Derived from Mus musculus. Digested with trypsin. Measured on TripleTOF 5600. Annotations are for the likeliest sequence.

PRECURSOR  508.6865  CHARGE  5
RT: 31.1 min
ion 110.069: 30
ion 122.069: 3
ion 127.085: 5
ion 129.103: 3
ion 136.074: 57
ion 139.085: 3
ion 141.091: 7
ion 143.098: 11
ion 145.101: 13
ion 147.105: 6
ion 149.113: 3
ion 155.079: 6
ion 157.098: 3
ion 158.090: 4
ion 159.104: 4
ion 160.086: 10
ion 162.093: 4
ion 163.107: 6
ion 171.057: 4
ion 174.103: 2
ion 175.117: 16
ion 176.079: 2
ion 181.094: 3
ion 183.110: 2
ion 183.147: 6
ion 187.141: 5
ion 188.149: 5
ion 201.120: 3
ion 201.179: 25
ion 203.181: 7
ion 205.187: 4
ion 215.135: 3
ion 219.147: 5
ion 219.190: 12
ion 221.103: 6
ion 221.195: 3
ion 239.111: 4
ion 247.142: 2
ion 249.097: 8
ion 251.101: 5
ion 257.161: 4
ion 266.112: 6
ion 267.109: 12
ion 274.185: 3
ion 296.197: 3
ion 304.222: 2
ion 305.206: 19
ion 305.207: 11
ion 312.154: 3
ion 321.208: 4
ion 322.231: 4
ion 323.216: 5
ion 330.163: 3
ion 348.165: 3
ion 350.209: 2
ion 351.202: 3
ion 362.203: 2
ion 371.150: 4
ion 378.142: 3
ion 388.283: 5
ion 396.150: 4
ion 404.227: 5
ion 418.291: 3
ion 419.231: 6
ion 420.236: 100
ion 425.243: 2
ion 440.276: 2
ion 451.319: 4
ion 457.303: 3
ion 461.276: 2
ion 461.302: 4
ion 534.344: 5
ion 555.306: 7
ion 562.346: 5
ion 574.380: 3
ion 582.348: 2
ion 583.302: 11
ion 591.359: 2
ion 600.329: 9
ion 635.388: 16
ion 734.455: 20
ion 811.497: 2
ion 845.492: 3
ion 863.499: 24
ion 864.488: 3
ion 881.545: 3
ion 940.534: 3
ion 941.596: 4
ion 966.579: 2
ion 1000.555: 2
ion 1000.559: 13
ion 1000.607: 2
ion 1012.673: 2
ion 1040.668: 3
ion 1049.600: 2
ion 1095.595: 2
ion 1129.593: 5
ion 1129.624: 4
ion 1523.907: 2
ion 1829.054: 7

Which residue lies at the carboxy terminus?
Residue: arginine (R).

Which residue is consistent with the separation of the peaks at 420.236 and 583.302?
They sit 163.066 apart, and that matches tyrosine (Y) (residue mass 163.063).

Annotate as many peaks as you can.
175.117 is y(1), 274.185 is y(2), 534.344 is y(4), 635.388 is y(5), 734.455 is y(6), 863.499 is y(7), 1000.559 is y(8), 1129.593 is y(9), 591.359 is y(12)³⁺, 1829.054 is y(13), 420.236 is b(1), 583.302 is b(2), 158.090 is y(1)-NH3, 257.161 is y(2)-NH3, 404.227 is y(3)-NH3, 845.492 is y(7)-H2O, 555.306 is a(2), 219.147 is internal FV-CO, 247.142 is internal FV, 249.097 is internal EH-H2O, 267.109 is internal EH, 312.154 is internal EVT-H2O, 330.163 is internal EVT, 378.142 is internal EHE-H2O, 396.150 is internal EHE, 461.276 is internal VTIF, 562.346 is internal K[+304.2054]E, 110.069 is imm. H, 136.074 is imm. Y

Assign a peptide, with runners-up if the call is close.
[+304.2054]-DYQGPLK[+304.2054]EHEVTIFVR, 99%

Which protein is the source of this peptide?
ATP-citrate synthase (Acly, Q91V92), residues 363 to 378.

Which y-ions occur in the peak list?
y1, y2, y4, y5, y6, y7, y8, y9, y12 and y13.

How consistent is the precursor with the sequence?
Referenced to the computed m/z of 508.6884, the error is -3.7 ppm.